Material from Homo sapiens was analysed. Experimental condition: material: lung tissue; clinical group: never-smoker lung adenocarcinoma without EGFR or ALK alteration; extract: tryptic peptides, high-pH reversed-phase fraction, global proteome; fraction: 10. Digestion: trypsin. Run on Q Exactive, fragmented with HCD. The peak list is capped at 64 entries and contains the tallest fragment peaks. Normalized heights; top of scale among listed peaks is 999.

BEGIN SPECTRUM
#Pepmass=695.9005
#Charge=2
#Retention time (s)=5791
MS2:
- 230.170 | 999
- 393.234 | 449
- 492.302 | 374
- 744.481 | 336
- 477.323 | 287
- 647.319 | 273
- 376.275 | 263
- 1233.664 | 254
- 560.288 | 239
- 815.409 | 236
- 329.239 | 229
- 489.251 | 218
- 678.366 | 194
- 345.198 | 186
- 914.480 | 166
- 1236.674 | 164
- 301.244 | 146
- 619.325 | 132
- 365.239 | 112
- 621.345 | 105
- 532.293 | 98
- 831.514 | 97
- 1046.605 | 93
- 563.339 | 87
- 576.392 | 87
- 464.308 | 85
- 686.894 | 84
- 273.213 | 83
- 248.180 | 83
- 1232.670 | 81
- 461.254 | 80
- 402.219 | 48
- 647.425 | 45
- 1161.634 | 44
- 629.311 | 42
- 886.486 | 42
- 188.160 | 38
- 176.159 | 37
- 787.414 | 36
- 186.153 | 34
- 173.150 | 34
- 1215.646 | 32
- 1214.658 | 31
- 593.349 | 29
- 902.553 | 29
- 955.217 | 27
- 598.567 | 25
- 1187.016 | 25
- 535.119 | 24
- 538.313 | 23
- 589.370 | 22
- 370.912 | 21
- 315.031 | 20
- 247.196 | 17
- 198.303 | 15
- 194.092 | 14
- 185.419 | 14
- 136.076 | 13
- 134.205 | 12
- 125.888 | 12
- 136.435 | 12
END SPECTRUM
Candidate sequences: {"[+229.1629]-DGSASPAVTK[+229.1629]": 0.99}
Modified residues: a TMT 6/10/11-plex tag on the N-terminus and a TMT 6/10/11-plex tag on K10; Molecular formula: C54[13C]8H105N13[15N]2O20; Monoisotopic mass: 1389.7869 Da; Bonds covered: 9 of 9; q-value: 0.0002; Organism: Homo sapiens; Neutral mass: 1389.786 Da; Order not fixed by the main ion series: none
Ions assigned: 230.170 = intact tag | 345.198 = b1 | 376.275 = y1 | 402.219 = b2 | 461.254 = a3 | 477.323 = y2 | 489.251 = b3 | 532.293 = a4 | 560.288 = b4 | 576.392 = y3 | 619.325 = a5 | 629.311 = b5-18 | 647.319 = b5 | 647.425 = y4 | 686.894 = p-18^2+ | 744.481 = y5 | 787.414 = a7 | 815.409 = b7 | 831.514 = y6 | 886.486 = a8 | 902.553 = y7 | 914.480 = b8 | 1046.605 = y9